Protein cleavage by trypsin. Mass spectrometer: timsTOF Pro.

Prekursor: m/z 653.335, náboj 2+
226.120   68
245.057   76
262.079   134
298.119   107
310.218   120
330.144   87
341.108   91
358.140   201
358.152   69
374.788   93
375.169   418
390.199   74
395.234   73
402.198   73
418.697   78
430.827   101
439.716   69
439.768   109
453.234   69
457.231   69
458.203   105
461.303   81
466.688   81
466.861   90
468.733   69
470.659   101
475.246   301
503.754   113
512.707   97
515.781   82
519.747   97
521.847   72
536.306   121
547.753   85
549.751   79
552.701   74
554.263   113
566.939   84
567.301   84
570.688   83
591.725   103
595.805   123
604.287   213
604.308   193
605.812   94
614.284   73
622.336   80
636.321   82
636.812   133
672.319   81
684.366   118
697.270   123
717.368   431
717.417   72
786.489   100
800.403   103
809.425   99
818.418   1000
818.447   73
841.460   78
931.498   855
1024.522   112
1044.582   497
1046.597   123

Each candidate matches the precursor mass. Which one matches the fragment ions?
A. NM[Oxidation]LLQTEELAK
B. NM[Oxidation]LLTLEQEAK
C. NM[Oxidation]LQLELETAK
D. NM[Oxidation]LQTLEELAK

Answer B: NM[Oxidation]LLTLEQEAK.

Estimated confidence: 99%
Assigned peaks: 245.06 (b2-17) | 358.14 (b3-17) | 375.17 (b3) | 457.23 (y4-18) | 475.25 (y4) | 604.29 (y5) | 684.37 (b6-18) | 717.37 (y6) | 800.40 (y7-18) | 818.42 (y7) | 931.50 (y8) | 1024.52 (b9-64) | 1044.58 (y9)